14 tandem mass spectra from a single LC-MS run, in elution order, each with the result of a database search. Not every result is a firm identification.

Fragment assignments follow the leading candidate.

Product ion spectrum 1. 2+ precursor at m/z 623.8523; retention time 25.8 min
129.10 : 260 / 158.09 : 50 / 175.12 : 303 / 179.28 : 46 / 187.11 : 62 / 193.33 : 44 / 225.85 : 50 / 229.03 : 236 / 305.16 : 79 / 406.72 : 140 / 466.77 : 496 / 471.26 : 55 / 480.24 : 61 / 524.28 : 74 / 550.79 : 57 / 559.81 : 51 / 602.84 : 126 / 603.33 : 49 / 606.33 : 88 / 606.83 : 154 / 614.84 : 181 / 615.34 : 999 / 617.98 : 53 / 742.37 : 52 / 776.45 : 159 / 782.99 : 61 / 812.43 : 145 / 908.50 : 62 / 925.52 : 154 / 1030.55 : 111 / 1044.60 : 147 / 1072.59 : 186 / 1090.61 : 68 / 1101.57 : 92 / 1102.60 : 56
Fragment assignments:
  175.12 y1
  776.45 y7
  466.77 y8(2+)
  524.28 y9(2+)
  559.81 y10(2+)
  471.26 b4
  812.43 b8
  406.72 b8(2+)
  925.52 b9
  1072.59 b10
  158.09 y1-NH3
  305.16 y2-NH3
  1030.55 y9-NH3
  1101.57 y10-NH3
  550.79 y10-H2O(2+)
  908.50 b9-NH3
  1044.60 a10
  614.84 prec-H2O(2+)
  615.34 prec-NH3(2+)
Plausible peptides:
1. KADRAGNVIFR (near certain, 99%)
Theoretical neutral mass: 1245.6942 Da
Stretches of unproven order: A5-V8

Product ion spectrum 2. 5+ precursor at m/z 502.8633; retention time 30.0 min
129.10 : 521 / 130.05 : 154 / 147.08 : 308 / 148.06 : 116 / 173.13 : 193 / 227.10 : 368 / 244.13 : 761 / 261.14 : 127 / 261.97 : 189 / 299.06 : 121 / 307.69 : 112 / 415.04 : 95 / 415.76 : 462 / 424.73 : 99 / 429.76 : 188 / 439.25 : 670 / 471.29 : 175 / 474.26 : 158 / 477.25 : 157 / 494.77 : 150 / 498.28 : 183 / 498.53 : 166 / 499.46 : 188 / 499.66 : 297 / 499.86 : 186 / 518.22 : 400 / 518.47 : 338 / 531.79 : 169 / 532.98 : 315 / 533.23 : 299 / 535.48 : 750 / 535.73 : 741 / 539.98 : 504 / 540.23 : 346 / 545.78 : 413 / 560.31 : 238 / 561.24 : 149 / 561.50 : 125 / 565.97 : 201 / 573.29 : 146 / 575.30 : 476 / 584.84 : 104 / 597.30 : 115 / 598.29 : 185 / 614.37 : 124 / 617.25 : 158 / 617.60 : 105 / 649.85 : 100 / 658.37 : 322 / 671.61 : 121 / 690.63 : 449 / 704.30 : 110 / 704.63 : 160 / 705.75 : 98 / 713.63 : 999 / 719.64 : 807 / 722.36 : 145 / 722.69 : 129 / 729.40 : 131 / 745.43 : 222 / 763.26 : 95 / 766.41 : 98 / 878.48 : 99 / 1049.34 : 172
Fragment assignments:
  148.06 y1
  560.31 y9(2+)
  658.37 y11(2+)
  439.25 y11(3+)
  766.41 y13(2+)
  573.29 y15(3+)
  598.29 b11(2+)
  130.05 y1-H2O
  649.85 y11-NH3(2+)
  499.46 prec-NH3(5+)
  499.66 prec-NH3(5+)+i
  499.86 prec-NH3(5+)+2i
Plausible peptides:
1. KTVQQHAGETDPVTTMRAVRRE (toss-up, 60%)
2. anything else (toss-up, 40%)

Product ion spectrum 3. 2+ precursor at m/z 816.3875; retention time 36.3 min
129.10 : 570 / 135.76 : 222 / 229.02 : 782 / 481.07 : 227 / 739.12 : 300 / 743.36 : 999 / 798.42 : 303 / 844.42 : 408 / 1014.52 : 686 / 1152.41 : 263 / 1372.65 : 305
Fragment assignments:
  743.36 y6
  844.42 y7
  1014.52 y9
  1372.65 y12
Plausible peptides:
1. KMNEDGLTPEQRVD (very likely, 90%)
Theoretical neutral mass: 1630.7621 Da
Stretches of unproven order: K1-M2, N3-D5, G6-L7, P9-D14

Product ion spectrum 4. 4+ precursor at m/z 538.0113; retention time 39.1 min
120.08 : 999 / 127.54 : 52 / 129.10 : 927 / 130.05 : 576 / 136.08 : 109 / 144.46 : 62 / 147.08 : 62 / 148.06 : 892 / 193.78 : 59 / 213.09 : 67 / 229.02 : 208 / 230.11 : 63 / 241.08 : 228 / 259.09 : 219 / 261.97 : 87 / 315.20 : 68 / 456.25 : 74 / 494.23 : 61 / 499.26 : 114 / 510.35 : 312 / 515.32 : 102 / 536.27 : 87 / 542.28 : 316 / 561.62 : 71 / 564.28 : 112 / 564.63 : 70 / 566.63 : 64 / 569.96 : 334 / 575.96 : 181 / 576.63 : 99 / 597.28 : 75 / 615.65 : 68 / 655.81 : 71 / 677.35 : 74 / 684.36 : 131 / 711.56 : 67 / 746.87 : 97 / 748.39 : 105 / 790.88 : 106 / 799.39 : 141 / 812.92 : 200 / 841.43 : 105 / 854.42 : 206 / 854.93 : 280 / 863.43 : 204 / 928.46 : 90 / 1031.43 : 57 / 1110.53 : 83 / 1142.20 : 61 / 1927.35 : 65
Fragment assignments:
  148.06 y1
  315.20 b3
  515.32 b5
  456.25 b12(3+)
  748.39 b13(2+)
  499.26 b13(3+)
  812.92 b14(2+)
  542.28 b14(3+)
  863.43 b15(2+)
  575.96 b15(3+)
  130.05 y1-H2O
  259.09 y2-H2O
  854.42 b15-H2O(2+)
  854.93 b15-NH3(2+)
  928.46 b16-NH3(2+)
  230.11 TQ internal
  120.08 F immonium
Plausible peptides:
1. KSVTVTQKVEEHEETFEE (very likely, 90%)
Theoretical neutral mass: 2148.0223 Da
Stretches of unproven order: K1-V3, T4-V5, T6-H12, F16-E17

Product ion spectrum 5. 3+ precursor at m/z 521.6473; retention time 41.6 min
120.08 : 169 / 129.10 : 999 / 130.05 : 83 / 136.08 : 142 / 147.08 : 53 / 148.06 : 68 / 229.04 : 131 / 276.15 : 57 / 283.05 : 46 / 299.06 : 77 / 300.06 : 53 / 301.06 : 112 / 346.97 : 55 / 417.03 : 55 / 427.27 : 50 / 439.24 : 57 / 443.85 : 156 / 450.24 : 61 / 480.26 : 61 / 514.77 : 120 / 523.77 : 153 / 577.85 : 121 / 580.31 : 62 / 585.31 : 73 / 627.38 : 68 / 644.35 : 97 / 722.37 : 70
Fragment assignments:
  129.10 b2(2+)
  577.85 b10(2+)
  627.38 b11(2+)
  147.08 y2-NH3(2+)
  136.08 Y immonium
Plausible peptides:
1. KKISRLDAELVKY (likely, 75%)
2. KISRLDAELVKYK (long shot, 10%)

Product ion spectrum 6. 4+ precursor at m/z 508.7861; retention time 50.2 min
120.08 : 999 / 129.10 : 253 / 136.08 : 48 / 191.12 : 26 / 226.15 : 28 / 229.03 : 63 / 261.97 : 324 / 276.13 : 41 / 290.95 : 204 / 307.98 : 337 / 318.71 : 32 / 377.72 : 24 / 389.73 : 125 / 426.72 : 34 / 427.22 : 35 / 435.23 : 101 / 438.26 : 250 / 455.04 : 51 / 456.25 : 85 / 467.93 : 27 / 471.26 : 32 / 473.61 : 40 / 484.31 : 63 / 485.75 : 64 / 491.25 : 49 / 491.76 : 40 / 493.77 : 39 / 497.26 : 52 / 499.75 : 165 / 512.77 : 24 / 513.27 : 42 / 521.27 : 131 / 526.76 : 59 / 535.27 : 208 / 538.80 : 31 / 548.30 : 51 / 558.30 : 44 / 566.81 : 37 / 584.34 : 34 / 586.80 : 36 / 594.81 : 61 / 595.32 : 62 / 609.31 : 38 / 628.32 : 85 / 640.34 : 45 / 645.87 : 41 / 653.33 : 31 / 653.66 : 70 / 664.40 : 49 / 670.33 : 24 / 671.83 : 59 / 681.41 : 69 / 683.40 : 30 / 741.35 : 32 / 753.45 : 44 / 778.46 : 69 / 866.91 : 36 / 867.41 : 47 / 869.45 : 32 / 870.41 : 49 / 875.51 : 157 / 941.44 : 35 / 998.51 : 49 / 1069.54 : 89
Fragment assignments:
  456.25 y4
  681.41 y6
  778.46 y7
  389.73 y7(2+)
  875.51 y8
  438.26 y8(2+)
  566.81 y10(2+)
  640.34 y11(2+)
  484.31 b4
  753.45 b7
  493.77 y9-H2O(2+)
  558.30 y10-NH3(2+)
  664.40 b6-H2O
  120.08 F immonium
Plausible peptides:
1. KILEPTAFQEPPPKPSRP (very likely, 90%)
Theoretical neutral mass: 2031.1153 Da
Stretches of unproven order: K1-E4, P5-A7, Q9-E10, P13-K14, P15-P18

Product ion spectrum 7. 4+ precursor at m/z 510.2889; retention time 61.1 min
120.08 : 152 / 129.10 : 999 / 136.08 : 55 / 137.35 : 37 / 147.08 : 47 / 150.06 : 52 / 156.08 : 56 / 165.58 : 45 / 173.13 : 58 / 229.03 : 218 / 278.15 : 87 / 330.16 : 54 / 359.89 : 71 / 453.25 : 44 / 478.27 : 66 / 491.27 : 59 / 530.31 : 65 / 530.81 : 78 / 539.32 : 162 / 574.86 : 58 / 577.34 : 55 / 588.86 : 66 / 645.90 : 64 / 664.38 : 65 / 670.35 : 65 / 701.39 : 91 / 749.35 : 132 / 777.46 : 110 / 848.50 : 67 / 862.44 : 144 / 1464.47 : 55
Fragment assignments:
  150.06 y1
  278.15 y2
  491.27 y5
  749.35 y7
  862.44 y8
  670.35 y13(2+)
  478.27 y18(4+)
  539.32 b10(2+)
  359.89 b10(3+)
  588.86 b11(2+)
  530.31 b10-H2O(2+)
  530.81 b10-NH3(2+)
  330.16 TVE internal
Plausible peptides:
1. KTVEIKAIGHVIEEGGVKM (very likely, 90%)
Theoretical neutral mass: 2037.1292 Da
Stretches of unproven order: T2-K6, A7-H10, G15-V17

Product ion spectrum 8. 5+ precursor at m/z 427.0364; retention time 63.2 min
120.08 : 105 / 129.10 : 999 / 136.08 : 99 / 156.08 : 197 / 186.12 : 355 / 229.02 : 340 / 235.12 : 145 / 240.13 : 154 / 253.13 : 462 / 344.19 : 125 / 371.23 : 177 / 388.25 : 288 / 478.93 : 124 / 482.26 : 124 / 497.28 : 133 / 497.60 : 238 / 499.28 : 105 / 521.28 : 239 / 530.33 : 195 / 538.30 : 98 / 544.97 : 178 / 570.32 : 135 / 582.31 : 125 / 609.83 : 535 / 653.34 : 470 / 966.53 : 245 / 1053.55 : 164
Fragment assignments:
  156.08 y1
  253.13 y2
  609.83 y10(2+)
  653.34 y11(2+)
  497.60 y13(3+)
  521.28 y14(3+)
  544.97 y15(3+)
  371.23 b3
  499.28 b4
  570.32 b5
  235.12 y2-H2O
  240.13 b2-H2O
  482.26 b4-NH3
  497.28 b10-NH3(2+)
  186.12 GK internal
  344.19 AGKS internal
Plausible peptides:
1. KELQAAGKSPEDLERLLPH (very likely, 90%)
Theoretical neutral mass: 2130.1433 Da
Stretches of unproven order: K1-L3, G7-K8, P10-L17

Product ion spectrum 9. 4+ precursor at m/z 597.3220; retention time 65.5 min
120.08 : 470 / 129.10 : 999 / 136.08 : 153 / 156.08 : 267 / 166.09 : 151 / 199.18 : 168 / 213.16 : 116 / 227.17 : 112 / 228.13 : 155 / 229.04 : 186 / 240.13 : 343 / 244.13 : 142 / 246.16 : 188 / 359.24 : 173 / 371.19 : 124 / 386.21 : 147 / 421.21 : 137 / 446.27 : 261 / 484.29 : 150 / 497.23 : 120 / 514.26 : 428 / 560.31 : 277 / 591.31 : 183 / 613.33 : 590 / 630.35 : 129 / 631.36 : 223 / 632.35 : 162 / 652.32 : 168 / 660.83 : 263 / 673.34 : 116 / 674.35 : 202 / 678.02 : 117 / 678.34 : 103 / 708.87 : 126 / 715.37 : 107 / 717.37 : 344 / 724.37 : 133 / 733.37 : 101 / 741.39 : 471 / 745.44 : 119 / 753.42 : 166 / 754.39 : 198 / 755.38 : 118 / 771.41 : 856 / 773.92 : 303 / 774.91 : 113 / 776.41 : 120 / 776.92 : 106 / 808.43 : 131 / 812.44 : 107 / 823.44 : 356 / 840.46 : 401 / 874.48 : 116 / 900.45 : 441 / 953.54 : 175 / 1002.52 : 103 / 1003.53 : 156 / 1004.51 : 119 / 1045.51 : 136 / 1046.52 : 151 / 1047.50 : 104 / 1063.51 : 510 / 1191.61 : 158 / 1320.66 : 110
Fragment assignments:
  246.16 y2
  359.24 y3
  446.27 y4
  560.31 y5
  674.35 y6
  771.41 y7
  900.45 y8
  1063.51 y9
  1191.61 y10
  1320.66 y11
  660.83 y11(2+)
  717.37 y12(2+)
  773.92 y13(2+)
  823.44 y14(2+)
  386.21 b3
  514.26 b4
  613.33 b5
  741.39 b6
  371.19 b6(2+)
  840.46 b7
  953.54 b8
  808.43 b13(2+)
  753.42 y7-H2O
  754.39 y7-NH3
  1045.51 y9-H2O
  652.32 y11-NH3(2+)
  708.87 y12-NH3(2+)
  240.13 b2-NH3
  120.08 b2-H2O(2+)
  497.23 b4-NH3
  724.37 b6-NH3
  199.18 LI-CO internal
  213.16 VL internal
  227.17 LI internal
  228.13 QV internal
  421.21 EKY internal
  136.08 Y immonium
  1046.52 y9-H2O+i
Plausible peptides:
1. KQEQVQVLIEKYEPNNSLAR (near certain, 99%)
Theoretical neutral mass: 2385.2652 Da
Stretches of unproven order: K1-E3, A19-R20

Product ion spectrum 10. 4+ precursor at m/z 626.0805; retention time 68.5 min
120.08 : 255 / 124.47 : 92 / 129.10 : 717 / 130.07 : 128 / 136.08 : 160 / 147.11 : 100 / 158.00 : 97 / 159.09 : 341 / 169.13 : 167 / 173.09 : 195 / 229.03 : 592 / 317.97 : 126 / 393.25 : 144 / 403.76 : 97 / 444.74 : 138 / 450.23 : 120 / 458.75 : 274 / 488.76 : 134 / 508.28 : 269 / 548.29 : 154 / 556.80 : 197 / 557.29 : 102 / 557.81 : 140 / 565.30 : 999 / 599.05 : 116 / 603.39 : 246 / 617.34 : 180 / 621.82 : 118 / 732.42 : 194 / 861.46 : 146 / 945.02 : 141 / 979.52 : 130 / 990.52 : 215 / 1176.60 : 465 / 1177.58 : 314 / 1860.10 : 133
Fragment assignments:
  147.11 y1
  393.25 y3
  603.39 y5
  732.42 y6
  861.46 y7
  990.52 y8
  1176.60 y9
  458.75 b9(2+)
  508.28 b10(2+)
  565.30 b11(2+)
  129.10 y1-H2O
  450.23 b9-NH3(2+)
  556.80 b11-NH3(2+)
  621.82 prec-NH3(4+)
  120.08 F immonium
  159.09 W immonium
Plausible peptides:
1. KTKTSQGNAVNPVWEEEPIVFK (very likely, 90%)
Theoretical neutral mass: 2500.2962 Da
Stretches of unproven order: K1-A9, P12-V13, P18-I19, V20-F21

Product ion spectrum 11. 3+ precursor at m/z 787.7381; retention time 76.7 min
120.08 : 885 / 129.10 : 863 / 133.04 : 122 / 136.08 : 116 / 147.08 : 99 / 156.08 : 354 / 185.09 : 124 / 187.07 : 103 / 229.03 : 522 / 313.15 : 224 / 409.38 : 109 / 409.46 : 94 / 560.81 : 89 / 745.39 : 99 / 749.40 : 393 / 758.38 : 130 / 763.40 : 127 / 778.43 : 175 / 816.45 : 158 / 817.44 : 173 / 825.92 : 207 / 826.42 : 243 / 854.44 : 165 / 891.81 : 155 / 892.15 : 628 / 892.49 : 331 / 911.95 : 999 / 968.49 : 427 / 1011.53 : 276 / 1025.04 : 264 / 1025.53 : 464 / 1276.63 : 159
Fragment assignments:
  313.15 y2
  825.92 b13(2+)
  854.44 b14(2+)
  911.95 b15(2+)
  968.49 b16(2+)
  1025.04 b17(2+)
  120.08 F immonium
  136.08 Y immonium
  826.42 b13(2+)+i
  1025.53 b17(2+)+i
Plausible peptides:
1. KYRQQGRNYIVEDGDIIFF (very likely, 90%)
Theoretical neutral mass: 2360.1913 Da
Stretches of unproven order: K1-D13

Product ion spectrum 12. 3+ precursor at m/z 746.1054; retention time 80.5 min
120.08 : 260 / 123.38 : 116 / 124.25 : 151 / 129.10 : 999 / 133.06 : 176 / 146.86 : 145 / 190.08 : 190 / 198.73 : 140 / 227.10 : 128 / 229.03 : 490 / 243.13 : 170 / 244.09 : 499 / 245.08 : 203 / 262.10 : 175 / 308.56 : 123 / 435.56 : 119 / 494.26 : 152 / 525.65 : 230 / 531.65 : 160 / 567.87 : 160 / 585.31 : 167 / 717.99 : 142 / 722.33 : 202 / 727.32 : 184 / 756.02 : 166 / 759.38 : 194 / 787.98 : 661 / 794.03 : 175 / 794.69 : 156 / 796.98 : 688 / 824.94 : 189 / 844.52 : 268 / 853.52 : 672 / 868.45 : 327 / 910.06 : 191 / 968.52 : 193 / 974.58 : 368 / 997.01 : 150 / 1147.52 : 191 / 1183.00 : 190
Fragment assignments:
  190.08 y2
  567.87 b10(2+)
  796.98 b15(2+)
  853.52 b16(2+)
  910.06 b17(2+)
  974.58 b18(2+)
  787.98 b15-H2O(2+)
  844.52 b16-H2O(2+)
Plausible peptides:
1. KIKDRLPLAVVGSNTIIEVNG (very likely, 90%)
Theoretical neutral mass: 2235.2951 Da
Stretches of unproven order: K1-V10, V11-T15, N20-G21

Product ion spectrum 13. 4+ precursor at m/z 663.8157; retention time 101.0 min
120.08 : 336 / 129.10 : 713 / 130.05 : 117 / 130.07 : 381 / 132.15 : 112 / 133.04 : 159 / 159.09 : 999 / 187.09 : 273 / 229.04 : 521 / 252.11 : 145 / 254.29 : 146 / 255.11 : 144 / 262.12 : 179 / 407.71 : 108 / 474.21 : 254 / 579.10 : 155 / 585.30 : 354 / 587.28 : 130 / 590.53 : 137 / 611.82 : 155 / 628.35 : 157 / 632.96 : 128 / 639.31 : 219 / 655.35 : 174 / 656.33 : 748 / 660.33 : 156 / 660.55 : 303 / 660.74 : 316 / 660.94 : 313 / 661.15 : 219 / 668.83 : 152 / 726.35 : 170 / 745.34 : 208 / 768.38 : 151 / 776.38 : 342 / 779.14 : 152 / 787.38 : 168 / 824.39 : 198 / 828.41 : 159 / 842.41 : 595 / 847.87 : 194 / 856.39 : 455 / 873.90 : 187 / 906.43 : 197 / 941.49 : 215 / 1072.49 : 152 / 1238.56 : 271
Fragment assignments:
  474.21 y4
  587.28 y5
  668.83 y11(2+)
  776.38 y13(2+)
  856.39 y14(2+)
  585.30 b5
  656.33 b6
  842.41 b7
  941.49 b8
  824.39 y14-CH4SO(2+)
  847.87 y14-NH3(2+)
  639.31 b6-NH3
  252.11 HN internal
  262.12 NF internal
  120.08 F immonium
  133.04 C(cam) immonium
  159.09 W immonium
Plausible peptides:
1. KNINDAWVC[+57.0215]TNDM[+15.9949]FRLALHNFG (very likely, 90%)
Theoretical neutral mass: 2651.2373 Da
Stretches of unproven order: K1-D5, T10-N11, D12-A17, H19-G22

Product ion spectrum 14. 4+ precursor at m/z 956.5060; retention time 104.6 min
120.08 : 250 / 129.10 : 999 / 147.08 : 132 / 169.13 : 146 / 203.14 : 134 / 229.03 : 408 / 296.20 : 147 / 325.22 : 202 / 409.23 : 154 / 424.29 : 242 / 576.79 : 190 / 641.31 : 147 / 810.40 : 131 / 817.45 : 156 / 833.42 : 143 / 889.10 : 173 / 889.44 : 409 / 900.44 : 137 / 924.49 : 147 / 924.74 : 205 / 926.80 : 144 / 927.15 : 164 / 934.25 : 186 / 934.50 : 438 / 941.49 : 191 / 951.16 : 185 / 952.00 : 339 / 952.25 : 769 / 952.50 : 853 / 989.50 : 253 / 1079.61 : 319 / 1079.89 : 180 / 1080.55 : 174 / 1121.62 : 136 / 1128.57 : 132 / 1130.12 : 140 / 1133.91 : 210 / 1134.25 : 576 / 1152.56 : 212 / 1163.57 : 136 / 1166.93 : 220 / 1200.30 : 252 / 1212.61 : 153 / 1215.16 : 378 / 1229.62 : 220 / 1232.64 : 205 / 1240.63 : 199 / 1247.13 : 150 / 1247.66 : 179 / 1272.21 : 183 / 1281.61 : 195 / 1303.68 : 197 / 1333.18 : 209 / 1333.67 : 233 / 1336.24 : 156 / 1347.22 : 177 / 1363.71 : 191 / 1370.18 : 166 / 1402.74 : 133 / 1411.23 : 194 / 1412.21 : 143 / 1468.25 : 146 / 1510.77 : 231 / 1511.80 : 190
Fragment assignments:
  817.45 y7
  409.23 y7(2+)
  989.50 y9
  1152.56 y10
  576.79 y10(2+)
  1281.61 y11
  641.31 y11(2+)
  833.42 y15(2+)
  1247.13 y23(2+)
  1303.68 y24(2+)
  1411.23 y26(2+)
  1133.91 y31(3+)
  1166.93 y32(3+)
  325.22 b3
  424.29 b4
  1130.12 b21(2+)
  1215.16 b23(2+)
  1336.24 b25(2+)
  952.00 prec-H2O(4+)
  952.25 prec-NH3(4+)
  296.20 PVV internal
  952.50 prec-NH3(4+)+i
  1134.25 y31(3+)+i
Plausible peptides:
1. KPVVYSNTIQSLAAIVRAMDTLGIEYGDKERKADA (very likely, 90%)
Theoretical neutral mass: 3821.9986 Da
Stretches of unproven order: K1-V3, Y5-I9, Q10-S11, A13-D20, L22-G23, G27-D28, K29-A35

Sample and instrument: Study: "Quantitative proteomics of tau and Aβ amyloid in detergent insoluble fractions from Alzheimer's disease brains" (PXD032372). Sample from Homo sapiens. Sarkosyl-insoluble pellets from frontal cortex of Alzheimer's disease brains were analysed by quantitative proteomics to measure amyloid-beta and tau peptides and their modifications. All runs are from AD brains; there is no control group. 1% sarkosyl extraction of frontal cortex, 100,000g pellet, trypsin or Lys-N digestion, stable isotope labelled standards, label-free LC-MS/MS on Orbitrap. Digested with Lys-N. Instrument: Orbitrap Eclipse; fragmentation: HCD.